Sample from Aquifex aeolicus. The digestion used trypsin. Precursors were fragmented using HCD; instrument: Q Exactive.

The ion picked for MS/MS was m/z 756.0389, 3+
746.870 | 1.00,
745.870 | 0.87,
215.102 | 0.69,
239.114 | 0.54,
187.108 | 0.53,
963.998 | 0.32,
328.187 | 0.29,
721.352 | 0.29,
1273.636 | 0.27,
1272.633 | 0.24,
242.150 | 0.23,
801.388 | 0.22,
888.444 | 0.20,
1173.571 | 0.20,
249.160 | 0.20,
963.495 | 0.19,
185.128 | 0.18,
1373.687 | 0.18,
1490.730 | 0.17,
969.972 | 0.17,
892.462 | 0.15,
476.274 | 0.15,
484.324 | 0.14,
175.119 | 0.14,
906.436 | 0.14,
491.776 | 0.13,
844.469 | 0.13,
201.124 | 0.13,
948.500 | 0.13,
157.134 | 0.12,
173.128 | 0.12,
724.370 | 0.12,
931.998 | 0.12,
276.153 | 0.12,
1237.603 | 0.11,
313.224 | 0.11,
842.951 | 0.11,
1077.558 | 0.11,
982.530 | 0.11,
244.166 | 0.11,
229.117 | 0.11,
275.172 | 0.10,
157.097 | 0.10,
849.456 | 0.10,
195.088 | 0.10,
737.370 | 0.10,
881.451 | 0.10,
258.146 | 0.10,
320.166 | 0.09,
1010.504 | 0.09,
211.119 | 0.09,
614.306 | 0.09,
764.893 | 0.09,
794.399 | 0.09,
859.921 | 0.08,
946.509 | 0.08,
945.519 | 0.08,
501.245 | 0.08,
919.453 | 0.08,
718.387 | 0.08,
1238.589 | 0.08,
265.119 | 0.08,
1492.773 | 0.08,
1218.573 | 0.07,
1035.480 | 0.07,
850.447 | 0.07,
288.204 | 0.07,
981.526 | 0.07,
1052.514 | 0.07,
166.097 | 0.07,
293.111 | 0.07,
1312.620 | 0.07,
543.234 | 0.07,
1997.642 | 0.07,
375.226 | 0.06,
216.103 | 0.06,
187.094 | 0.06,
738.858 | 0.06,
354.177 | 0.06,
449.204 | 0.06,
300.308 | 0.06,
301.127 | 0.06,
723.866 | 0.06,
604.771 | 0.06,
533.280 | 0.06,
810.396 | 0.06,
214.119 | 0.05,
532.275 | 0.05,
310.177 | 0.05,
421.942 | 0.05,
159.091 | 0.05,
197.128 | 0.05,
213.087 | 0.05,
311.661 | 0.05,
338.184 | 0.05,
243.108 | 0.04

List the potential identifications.
DVLYGVEPGVC[+57.0215]EVKPGQEYK
How sure: confident
Lower-ranked matches: n/a

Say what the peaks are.
187.108 [a(2)], 215.102 [b(2)], 310.177 [y(2)], 328.187 [b(3)], 449.204 [internal YGVE], 721.352 [y(6)], 737.370 [y(13)-17^2], 745.870 [y(13)^2], 801.388 [y(14)-18^2], 810.396 [y(14)^2], 849.456 [y(7)], 859.921 [y(15)^2], 888.444 [y(16)^2], 948.500 [y(8)], 969.972 [y(17)^2], 1077.558 [y(9)], 1237.603 [y(10)], 1490.730 [y(13)]

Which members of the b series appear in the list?
b2 and b3.